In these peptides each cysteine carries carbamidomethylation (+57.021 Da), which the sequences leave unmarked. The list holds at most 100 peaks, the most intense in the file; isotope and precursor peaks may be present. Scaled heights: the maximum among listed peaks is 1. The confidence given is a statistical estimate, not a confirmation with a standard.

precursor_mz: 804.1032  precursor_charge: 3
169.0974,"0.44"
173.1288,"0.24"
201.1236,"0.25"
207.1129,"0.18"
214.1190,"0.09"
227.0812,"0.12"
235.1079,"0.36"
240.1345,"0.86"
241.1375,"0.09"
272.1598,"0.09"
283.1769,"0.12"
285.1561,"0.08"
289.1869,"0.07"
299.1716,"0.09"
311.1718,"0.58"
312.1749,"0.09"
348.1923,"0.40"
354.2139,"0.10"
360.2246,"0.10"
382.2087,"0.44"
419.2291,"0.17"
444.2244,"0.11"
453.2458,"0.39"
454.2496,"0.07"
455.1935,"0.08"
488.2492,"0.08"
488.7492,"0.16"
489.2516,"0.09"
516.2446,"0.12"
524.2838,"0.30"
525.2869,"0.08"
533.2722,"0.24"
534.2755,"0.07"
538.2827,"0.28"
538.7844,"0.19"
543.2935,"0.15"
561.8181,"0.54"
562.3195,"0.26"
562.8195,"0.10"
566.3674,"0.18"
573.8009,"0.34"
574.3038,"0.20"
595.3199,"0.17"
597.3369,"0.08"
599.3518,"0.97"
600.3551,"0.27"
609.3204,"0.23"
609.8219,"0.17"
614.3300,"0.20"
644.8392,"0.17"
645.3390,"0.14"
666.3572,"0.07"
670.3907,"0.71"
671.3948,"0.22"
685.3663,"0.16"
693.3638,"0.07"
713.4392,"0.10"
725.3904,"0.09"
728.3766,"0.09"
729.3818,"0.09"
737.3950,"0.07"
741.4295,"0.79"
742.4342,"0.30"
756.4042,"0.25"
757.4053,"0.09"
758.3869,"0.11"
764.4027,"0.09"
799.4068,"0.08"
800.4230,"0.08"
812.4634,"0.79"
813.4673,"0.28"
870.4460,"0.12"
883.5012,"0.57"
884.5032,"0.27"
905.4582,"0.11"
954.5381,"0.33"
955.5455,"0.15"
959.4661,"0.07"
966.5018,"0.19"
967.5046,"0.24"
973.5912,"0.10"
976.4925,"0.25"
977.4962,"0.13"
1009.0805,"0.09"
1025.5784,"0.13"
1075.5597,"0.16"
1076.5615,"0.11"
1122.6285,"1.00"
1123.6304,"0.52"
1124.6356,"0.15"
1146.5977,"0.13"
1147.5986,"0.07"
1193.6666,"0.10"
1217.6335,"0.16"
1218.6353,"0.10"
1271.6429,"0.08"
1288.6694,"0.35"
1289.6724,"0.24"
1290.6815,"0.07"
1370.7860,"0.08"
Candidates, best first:
- AYLANPGAFAVAAAPAAAAAAPAAAAAK | 0.99
PTMs: none
Precursor error: +3.0 ppm
Share of listed intensity explained: 74%
Bonds covered: 20 of 27
From protein: Large ribosomal subunit protein uL10 (WBGene00112025, A0A8R1UDX0)
Position in protein: 334-361
Taxon: Pristionchus pacificus
Precursor neutral mass: 2409.288 Da
Fragment assignments:
m/z 169.0974: internal AP
m/z 201.1236: y2-NH3
m/z 207.1129: a2
m/z 214.1190: internal AAA
m/z 235.1079: b2
m/z 240.1345: internal AAP
m/z 241.1375: internal AAP isotope
m/z 272.1598: y3-NH3
m/z 285.1561: internal AAAA
m/z 289.1869: y3
m/z 299.1716: internal LAN
m/z 311.1718: internal AAAP
m/z 312.1749: internal AAAP isotope
m/z 348.1923: b3
m/z 360.2246: y4
m/z 382.2087: internal PAAAA
m/z 419.2291: b4
m/z 444.2244: internal PGAFA
m/z 453.2458: internal PAAAAA
m/z 454.2496: internal PAAAAA isotope
m/z 516.2446: b5-NH3
m/z 533.2722: b5
m/z 534.2755: b5 isotope
m/z 543.2935: internal PGAFAV
m/z 561.8181: y14^2+
m/z 562.3195: y14^2+ isotope
m/z 562.8195: y14^2+ 2nd isotope
m/z 597.3369: y15^2+
m/z 599.3518: y7
m/z 600.3551: y7 isotope
m/z 670.3907: y8
m/z 671.3948: y8 isotope
m/z 741.4295: y9
m/z 742.4342: y9 isotope
m/z 758.3869: b8
m/z 812.4634: y10
m/z 813.4673: y10 isotope
m/z 883.5012: y11
m/z 884.5032: y11 isotope
m/z 905.4582: b9
m/z 954.5381: y12
m/z 955.5455: y12 isotope
m/z 959.4661: b10-NH3
m/z 976.4925: b10
m/z 977.4962: b10 isotope
m/z 1025.5784: y13
m/z 1075.5597: b11
m/z 1076.5615: b11 isotope
m/z 1122.6285: y14
m/z 1123.6304: y14 isotope
m/z 1124.6356: y14 2nd isotope
m/z 1146.5977: b12
m/z 1147.5986: b12 isotope
m/z 1193.6666: y15
m/z 1217.6335: b13
m/z 1218.6353: b13 isotope
m/z 1271.6429: b14-NH3
m/z 1288.6694: b14
m/z 1289.6724: b14 isotope
m/z 1290.6815: b14 2nd isotope

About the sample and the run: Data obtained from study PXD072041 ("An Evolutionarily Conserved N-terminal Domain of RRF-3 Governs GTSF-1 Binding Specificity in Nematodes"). The study covers Caenorhabditis briggsae and Pristionchus pacificus. Sample details: material: whole animals (gravid adults); genotype: wild type; treatment: IgG control (rabbit IgG); time: adult; extract: immunoprecipitation. Protein digestion was performed with trypsin. Acquisition: HCD on Q Exactive Plus.